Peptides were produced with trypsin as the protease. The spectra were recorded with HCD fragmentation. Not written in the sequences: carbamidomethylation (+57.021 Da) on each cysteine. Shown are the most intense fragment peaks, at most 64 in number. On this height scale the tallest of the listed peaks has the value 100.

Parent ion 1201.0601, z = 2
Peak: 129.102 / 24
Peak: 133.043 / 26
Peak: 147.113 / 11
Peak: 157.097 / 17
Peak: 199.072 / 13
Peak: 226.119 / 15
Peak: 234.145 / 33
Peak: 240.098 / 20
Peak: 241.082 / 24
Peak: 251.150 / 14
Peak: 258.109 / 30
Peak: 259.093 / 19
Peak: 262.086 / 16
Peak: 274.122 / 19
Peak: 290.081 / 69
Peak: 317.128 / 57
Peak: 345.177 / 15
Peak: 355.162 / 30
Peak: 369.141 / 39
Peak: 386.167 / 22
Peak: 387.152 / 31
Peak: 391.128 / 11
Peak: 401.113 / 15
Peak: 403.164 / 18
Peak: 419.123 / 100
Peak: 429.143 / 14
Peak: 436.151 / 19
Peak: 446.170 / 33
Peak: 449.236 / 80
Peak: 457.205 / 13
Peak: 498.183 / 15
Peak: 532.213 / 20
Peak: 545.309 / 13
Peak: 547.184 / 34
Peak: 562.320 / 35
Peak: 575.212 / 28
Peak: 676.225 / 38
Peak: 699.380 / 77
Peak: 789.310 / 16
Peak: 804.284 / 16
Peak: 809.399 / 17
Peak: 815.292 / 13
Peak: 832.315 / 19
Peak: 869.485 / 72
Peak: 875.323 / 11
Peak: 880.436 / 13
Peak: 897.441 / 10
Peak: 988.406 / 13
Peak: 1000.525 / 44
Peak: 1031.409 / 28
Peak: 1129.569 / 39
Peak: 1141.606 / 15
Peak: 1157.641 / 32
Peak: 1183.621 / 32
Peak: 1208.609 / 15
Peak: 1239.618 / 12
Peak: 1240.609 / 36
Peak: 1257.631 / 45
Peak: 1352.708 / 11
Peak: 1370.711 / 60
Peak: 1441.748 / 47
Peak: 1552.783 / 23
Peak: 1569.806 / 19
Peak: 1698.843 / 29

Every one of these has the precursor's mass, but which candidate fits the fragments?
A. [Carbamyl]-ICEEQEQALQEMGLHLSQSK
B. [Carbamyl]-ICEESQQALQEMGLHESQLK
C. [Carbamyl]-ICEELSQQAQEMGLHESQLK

A, i.e. [Carbamyl]-ICEEQEQALQEMGLHLSQSK.

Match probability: 0.99
Explained peaks: 129.102 (a(1)) | 133.043 (C(cam) immonium) | 147.113 (y(1)) | 157.097 (b(1)) | 234.145 (y(2)) | 240.098 (int EQ-H2O) | 241.082 (int EE-H2O) | 251.150 (int LH) | 258.109 (int EQ) | 259.093 (int EE) | 262.086 (int CE-CO) | 290.081 (int CE) | 317.128 (b(2)) | 345.177 (y(3)-NH3) | 369.141 (int EEQ-H2O) | 386.167 (int QEQ) | 387.152 (int EEQ) | 401.113 (int CEE-H2O) | 419.123 (int CEE) | 446.170 (b(3)) | 449.236 (y(4)) | 457.205 (int QEQA) | 547.184 (int CEEQ) | 562.320 (y(5)) | 575.212 (b(4)) | 699.380 (y(6)) | 815.292 (b(6)-NH3) | 832.315 (b(6)) | 869.485 (y(8)) | 1000.525 (y(9)) | 1031.409 (b(8)) | 1129.569 (y(10)) | 1239.618 (y(11)-H2O) | 1240.609 (y(11)-NH3) | 1257.631 (y(11)) | 1352.708 (y(12)-H2O) | 1370.711 (y(12)) | 1441.748 (y(13)) | 1552.783 (y(14)-NH3) | 1569.806 (y(14)) | 1698.843 (y(15))